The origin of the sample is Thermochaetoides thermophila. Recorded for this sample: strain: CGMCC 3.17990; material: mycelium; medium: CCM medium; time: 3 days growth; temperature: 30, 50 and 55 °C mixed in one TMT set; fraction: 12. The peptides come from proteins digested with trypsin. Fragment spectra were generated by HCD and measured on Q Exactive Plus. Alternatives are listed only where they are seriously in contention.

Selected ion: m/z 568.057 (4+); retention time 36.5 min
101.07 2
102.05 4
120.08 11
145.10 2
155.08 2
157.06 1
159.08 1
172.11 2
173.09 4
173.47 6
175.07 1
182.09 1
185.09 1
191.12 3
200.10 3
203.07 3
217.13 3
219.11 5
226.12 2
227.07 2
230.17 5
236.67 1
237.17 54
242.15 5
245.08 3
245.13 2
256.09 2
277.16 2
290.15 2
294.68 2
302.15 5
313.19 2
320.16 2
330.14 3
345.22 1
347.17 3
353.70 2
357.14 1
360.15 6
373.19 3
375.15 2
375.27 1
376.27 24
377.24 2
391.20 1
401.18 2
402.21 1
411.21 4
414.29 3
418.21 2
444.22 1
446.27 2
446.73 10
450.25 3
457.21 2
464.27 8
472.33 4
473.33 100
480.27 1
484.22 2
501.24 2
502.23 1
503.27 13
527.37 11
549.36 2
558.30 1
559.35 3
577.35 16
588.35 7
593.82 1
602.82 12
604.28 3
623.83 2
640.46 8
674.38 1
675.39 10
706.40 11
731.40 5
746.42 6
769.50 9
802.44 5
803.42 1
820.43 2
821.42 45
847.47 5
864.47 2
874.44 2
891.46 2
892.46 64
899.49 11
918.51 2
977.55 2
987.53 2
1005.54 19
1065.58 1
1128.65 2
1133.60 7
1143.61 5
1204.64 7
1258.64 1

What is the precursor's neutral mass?
2268.199 Da, obtained as 4 × (m/z − 1.00728).

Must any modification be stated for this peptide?
Yes, as follows: a TMT 6/10/11-plex tag on the N-terminus and a TMT 6/10/11-plex tag on K17.

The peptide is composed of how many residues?
Residue count: 17.

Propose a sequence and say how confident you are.
(tmt)-FSLEDALQAFATASDPK(tmt) - 99%

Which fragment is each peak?
y(1) = 376.27, y(2) = 473.33, y(2)^2 = 237.17, y(3) = 588.35, y(3)^2 = 294.68, y(4) = 675.39, y(5) = 746.42, y(6) = 847.47, y(7) = 918.51, y(8) = 1065.58, b(1) = 377.24, b(2) = 464.27, b(3) = 577.35, b(4) = 706.40, b(5) = 821.42, b(6) = 892.46, b(7) = 1005.54, b(8) = 1133.60, b(9) = 1204.64, y(10)-18^2 = 623.83, b(6)-18 = 874.44, b(7)-18 = 987.53, a(3) = 549.36, a(6) = 864.47, a(7) = 977.55, internal AT-28 = 145.10, internal AT-18 = 155.08, internal AS = 159.08, internal QA-28 = 172.11, internal AT = 173.09, internal SD-28 = 175.07, internal AF-28 = 191.12, internal QA = 200.10, internal SD = 203.07, internal AF = 219.11, internal ED-18 = 227.07, internal LQ = 242.15, internal ED = 245.08, internal AFA = 290.15, internal FAT-18 = 302.15, internal ALQ = 313.19, internal FAT = 320.16, internal QAF = 347.17, internal TASD = 375.15, internal AFAT = 391.20, internal QAFA = 418.21, imm. Q = 101.07, imm. E = 102.05, imm. F = 120.08, cleaved tag = 230.17

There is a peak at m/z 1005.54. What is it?
m/z 1005.54 is identified as b(7), representing the first 7 residues (FSLEDAL), charge 1+.

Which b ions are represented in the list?
b1, b2, b3, b4, b5, b6, b7, b8 and b9.

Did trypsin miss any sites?
None.